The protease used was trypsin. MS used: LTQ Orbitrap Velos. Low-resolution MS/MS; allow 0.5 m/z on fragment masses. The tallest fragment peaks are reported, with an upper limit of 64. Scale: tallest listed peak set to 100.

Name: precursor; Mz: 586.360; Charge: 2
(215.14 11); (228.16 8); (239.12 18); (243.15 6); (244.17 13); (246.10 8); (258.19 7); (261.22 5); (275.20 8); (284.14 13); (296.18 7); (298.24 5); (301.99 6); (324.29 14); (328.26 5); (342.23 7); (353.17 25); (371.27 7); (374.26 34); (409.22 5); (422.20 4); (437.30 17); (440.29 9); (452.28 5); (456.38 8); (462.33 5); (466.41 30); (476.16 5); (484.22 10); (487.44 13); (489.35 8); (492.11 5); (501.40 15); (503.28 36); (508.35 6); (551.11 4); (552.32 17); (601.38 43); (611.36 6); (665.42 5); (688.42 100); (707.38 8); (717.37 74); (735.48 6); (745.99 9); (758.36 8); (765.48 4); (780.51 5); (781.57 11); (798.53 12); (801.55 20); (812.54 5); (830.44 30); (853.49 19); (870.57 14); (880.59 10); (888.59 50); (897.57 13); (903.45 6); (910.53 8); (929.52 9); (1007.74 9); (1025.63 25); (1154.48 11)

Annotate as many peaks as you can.
688.42 y6, 888.59 y8, 601.38 y5, 374.26 y3, 466.41 b5-18, 353.17 b4-18, 1025.63 b10, 801.55 y7, 501.40 y9^2, 870.57 y8-18, 897.57 b9, 487.44 y4, 284.14 b3, 798.53 b8, 781.57 b8-17, 484.22 b5, 880.59 b9-17, 275.20 y2, 456.38 a5, 371.27 b4, 258.19 y2-17, 780.51 b8-18

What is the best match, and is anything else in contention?
GLISLSNIVQK
Estimated confidence: very high

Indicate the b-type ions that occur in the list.
b3, b4, b5, b8, b9 and b10.